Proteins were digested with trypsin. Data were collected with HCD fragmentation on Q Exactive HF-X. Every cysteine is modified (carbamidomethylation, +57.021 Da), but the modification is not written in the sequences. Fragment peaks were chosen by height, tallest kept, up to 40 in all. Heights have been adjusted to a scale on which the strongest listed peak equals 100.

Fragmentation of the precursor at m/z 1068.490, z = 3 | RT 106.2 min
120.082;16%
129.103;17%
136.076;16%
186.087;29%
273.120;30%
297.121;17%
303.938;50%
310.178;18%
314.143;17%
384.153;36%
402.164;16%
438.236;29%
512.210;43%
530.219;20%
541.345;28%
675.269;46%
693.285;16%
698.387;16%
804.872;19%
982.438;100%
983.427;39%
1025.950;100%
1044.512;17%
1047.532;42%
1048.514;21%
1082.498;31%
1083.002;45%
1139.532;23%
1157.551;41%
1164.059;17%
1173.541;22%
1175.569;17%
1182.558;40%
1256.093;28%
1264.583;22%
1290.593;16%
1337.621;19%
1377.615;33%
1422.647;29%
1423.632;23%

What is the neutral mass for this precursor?
3202.448 Da, obtained as 3 × (m/z − 1.00728).

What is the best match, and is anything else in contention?
ESGQQYFSIISPEEWGTGCPHDFLGAYK 0.99

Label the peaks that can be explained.
| m/z | ion |
|---|---|
| 982.438 | y17++ |
| 1025.950 | y18++ |
| 675.269 | b6-H2O |
| 1083.002 | y19++ 13C |
| 512.210 | b5-H2O |
| 1047.532 | y9 |
| 1182.558 | y21++ |
| 384.153 | b4-H2O |
| 1082.498 | y19++ |
| 273.120 | SGQ internal |
| 186.087 | GQ internal |
| 1422.647 | y13 |
| 438.236 | y4 |
| 1256.093 | y22++ |
| 1264.583 | y11 |
| 1173.541 | y21-H2O++ |
| 530.219 | b5 |
| 804.872 | y14++ |
| 1337.621 | b12 |
| 310.178 | y2 |
| 129.103 | y1-H2O |
| 698.387 | y6 |
| 402.164 | b4 |
| 136.076 | imm(Y) |
| 693.285 | b6 |
| 120.082 | imm(F) |

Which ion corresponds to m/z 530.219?
m/z: 530.219 | Ion: b5 | Description: the first 5 residues (ESGQQ), charge 1+